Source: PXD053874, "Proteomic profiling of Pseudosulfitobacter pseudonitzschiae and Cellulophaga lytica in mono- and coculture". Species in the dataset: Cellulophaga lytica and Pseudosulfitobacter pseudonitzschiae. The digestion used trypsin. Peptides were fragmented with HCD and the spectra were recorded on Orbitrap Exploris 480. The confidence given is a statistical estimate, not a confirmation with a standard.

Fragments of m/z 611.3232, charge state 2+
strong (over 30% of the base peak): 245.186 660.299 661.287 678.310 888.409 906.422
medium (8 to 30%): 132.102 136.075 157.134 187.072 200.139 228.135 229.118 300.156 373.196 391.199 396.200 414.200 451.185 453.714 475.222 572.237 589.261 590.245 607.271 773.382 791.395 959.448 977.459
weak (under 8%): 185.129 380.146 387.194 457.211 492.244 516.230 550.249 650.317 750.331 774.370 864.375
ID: QVYTDAIDALL, near certain
Modified residues: none | Monoisotopic mass: 1220.6289 Da | Error: +2.4 ppm | Share of listed intensity explained: 85% | From protein: Thioredoxin (Celly_0856, F0RD01) | Location: 95-105 | Residues whose order the peaks leave open: Q1-V2
Peaks accounted for: y1 = 132.102, Y immonium = 136.075, internal AI-CO = 157.134, internal AI = 185.129, internal DA = 187.072, a2 = 200.139, b2 = 228.135, internal ID = 229.118, y2 = 245.186, internal DAI = 300.156, internal YTD = 380.146, b3 = 391.199, internal YTDA = 451.185, b4-NH3 = 475.222, b4 = 492.244, b5-H2O = 589.261, b5-NH3 = 590.245, b5 = 607.271, a6 = 650.317, b6-H2O = 660.299, b6-NH3 = 661.287, b6 = 678.310, b7-H2O = 773.382, b7-NH3 = 774.370, b7 = 791.395, b8-H2O = 888.409, b8 = 906.422, b9-H2O = 959.448, b9 = 977.459